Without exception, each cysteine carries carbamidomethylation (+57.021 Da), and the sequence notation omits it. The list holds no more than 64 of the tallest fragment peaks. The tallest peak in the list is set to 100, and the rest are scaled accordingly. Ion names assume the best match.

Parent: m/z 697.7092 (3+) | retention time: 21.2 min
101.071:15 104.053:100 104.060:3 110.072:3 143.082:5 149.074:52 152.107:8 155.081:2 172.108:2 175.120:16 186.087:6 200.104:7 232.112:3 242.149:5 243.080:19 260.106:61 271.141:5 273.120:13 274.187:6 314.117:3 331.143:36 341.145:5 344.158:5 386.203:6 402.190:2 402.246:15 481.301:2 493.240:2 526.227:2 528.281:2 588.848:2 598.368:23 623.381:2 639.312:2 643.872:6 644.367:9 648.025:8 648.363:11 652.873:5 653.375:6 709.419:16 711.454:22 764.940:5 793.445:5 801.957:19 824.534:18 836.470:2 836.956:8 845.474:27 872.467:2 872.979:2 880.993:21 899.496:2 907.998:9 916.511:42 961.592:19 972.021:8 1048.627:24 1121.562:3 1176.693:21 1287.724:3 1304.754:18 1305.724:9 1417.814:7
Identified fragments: immonium Q (101.07), immonium M (104.05), immonium H (110.07), int. AA (143.08), int. QA-CO (172.11), y1+ (175.12), int. GQ (186.09), int. QA (200.10), a2+ (232.11), int. QL (242.15), b2-NH3+ (243.08), b2+ (260.11), int. QAA (271.14), int. SGQ (273.12), y2+ (274.19), b3-NH3+ (314.12), b3+ (331.14), int. QQS (344.16), int. SGQL (386.20), y3+ (402.25), y7++ (481.30), y9++ (588.85), y4+ (598.37), y10-H2O++ (643.87), y10-NH3++ (644.37), y10++ (652.87), y10++ M+1 (653.38), y11++ (709.42), y5+ (711.45), y12-NH3++ (764.94), y13-NH3++ (793.45), y13++ (801.96), y6+ (824.53), y14-H2O++ (836.47), y14-NH3++ (836.96), y14++ (845.47), y15++ (880.99), y16-NH3++ (908.00), y16++ (916.51), y7+ (961.59), y17-NH3++ (972.02), y8+ (1048.63), y9+ (1176.69), y10-NH3+ (1287.72), y10+ (1304.75)
Best candidate: MQAASGQLQQSHLLK[+68.0262]QVR
Conf.: confident, 99%
Modified residues: crotonylation on K15
Chemical formula: C89H151N29O27S
Theoretical neutral mass: 2090.1055 Da
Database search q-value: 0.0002
Protein: Large ribosomal subunit protein uL29 (rpmC, P0A7M8)
Position in protein: 30-47
Species: Escherichia coli
Observed mass: 2090.106 Da

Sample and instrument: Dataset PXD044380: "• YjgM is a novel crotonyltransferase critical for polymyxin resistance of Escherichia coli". The material is from Escherichia coli. Recorded for this sample: material: whole-cell protein; genotype: wild type; extract: crotonyl-lysine peptide enrichment. Digestion protease: trypsin. The fragmentation method was HCD, and the measurements were made on Q Exactive.